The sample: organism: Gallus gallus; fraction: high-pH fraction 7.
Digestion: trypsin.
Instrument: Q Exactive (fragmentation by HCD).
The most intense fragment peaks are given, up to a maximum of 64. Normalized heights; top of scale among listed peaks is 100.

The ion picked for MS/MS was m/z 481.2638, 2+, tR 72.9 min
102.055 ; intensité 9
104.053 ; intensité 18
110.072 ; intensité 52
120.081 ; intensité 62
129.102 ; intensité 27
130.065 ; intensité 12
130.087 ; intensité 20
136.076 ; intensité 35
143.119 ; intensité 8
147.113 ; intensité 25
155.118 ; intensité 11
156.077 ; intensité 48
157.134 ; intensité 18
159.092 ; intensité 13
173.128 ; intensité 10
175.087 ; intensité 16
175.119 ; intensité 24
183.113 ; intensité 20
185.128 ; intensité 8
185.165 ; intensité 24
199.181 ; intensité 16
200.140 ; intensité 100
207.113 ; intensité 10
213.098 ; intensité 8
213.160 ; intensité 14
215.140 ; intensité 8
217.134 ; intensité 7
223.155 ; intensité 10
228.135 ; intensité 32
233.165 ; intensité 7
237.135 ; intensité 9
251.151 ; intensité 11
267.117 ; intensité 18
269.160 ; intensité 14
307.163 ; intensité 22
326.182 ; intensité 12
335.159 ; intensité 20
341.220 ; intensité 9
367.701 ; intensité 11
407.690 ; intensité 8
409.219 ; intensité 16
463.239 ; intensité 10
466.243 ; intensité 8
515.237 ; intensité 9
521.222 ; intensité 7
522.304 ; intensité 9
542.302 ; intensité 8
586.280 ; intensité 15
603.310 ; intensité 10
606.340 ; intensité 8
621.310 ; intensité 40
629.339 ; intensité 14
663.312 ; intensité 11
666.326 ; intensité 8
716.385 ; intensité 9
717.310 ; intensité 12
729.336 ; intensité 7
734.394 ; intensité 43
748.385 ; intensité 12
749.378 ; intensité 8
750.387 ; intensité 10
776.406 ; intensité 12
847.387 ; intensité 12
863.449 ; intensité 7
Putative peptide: NLLGTHLGH
Estimated probability: 99%
Mods: none
Monoisotopic mass: 960.5141 Da
Precursor mass error: -1.1 ppm
Explained intensity: 35%
Backbone bonds with an ion: 6 of 8
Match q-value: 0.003
Precursor neutral mass: 960.513 Da
Stretches of unproven order: N1-L2, G4-T5
What each peak is: 110.072 -> H immonium | 156.077 -> y1 | 200.140 -> a2 | 213.098 -> y2 | 228.135 -> b2 | 326.182 -> y3 | 341.220 -> b3 | 367.701 -> y7++ | 409.219 -> internal LGTH | 463.239 -> y4 | 621.310 -> y6 | 716.385 -> y7-H2O | 734.394 -> y7